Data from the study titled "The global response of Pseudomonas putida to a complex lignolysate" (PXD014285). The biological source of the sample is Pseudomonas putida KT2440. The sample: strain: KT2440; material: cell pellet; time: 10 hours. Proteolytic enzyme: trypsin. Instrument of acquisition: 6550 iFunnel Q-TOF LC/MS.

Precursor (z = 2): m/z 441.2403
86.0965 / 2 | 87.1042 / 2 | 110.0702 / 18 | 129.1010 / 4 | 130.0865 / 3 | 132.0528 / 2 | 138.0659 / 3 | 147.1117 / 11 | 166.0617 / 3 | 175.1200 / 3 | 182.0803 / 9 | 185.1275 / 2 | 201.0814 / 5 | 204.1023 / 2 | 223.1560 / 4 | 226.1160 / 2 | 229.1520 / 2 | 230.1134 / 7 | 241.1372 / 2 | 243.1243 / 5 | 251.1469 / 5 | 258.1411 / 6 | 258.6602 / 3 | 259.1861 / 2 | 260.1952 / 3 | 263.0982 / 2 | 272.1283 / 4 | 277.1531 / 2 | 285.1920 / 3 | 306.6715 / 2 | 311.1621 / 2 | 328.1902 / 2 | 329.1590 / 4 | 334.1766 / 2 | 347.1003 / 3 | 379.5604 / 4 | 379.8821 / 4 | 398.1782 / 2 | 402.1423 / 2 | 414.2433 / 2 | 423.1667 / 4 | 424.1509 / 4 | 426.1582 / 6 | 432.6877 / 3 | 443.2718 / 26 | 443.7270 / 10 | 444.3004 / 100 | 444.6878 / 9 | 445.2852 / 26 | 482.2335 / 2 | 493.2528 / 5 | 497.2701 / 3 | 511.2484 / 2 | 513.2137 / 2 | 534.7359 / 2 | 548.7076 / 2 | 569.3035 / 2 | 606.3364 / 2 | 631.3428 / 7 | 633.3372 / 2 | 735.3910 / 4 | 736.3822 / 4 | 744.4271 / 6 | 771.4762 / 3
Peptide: HINQLEK, 0.50 or HINQIEK, 0.50
I/L variants: identical fragment masses.
Neutral mass: 880.466 Da
Peak assignments (first sequence):
mz,ion
147.11,y1
631.34,y5
744.43,y6
493.25,b4
606.34,b5
129.10,y1-H2O
130.09,y1-NH3
223.16,a2
86.10,Imm-L/I
110.07,Imm-H